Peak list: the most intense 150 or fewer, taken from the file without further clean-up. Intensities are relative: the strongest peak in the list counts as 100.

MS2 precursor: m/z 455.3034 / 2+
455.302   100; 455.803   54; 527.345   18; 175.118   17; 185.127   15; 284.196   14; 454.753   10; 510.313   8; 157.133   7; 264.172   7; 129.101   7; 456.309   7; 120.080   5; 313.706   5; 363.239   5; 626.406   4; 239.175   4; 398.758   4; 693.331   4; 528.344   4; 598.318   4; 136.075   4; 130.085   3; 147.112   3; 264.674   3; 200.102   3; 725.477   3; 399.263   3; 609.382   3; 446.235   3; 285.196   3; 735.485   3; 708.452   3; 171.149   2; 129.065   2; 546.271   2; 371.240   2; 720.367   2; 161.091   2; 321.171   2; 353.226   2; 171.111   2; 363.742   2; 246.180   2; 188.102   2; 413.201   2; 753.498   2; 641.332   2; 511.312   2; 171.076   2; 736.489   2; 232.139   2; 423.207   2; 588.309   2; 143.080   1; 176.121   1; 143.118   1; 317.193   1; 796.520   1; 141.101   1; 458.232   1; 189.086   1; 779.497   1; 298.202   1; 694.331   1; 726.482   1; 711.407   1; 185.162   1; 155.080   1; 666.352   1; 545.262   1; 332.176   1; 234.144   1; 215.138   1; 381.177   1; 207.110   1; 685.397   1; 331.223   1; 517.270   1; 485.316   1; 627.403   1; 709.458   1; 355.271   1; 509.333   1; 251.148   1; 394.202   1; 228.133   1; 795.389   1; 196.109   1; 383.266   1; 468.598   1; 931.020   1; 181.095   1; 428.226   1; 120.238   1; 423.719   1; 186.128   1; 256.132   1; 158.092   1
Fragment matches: AV-CO internal = 143.12, a(2) = 157.13, y(1)-NH3 = 158.09, AV internal = 171.11, y(1) = 175.12, y(1)+i = 176.12, b(2) = 185.13, b(2)+i = 186.13, y(4)^2 = 264.17, y(4)^2+i = 264.67, b(3) = 284.20, b(3)+i = 285.20, y(5)^2 = 313.71, y(2) = 331.22, PVR internal = 353.23, a(4) = 355.27, y(6)^2 = 363.24, y(6)^2+i = 363.74, b(4) = 383.27, y(7)^2 = 398.76, y(7)^2+i = 399.26, precursor^2 = 455.30, precursor^2+i = 455.80, precursor^2+2i = 456.31, y(4)-NH3 = 510.31, y(4)-NH3+i = 511.31, y(4) = 527.35, y(4)+i = 528.34, y(5)-NH3 = 609.38, y(5) = 626.41, y(6)-NH3 = 708.45, y(6)-NH3+i = 709.46, y(6) = 725.48, y(6)+i = 726.48, b(7) = 735.49, b(7)+i = 736.49, y(7)-NH3 = 779.50, y(7) = 796.52
Match: LAVVPVRR
Match probability: 99%
Other possibilities: none close
Modifications: none
Chemical formula: C41H76N14O9
Precursor error: +0.3 ppm
Matched intensity: 72%
Bonds covered: 6 of 7
Protein match: Small ribosomal subunit protein uS5 (rps-2, P51403)
Position in protein: 156-163
Organism: Caenorhabditis elegans
Precursor neutral mass: 908.592 Da
Order taken from the database: P5-V6

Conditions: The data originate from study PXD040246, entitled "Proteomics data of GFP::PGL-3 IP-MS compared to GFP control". Origin (species): Caenorhabditis elegans. Sample conditions: material: embryos; treatment: heat stress (26 °C); extract: GFP-Trap immunoprecipitation. Protein cleavage by trypsin. Instrument = Orbitrap Exploris 480; fragmentation = HCD.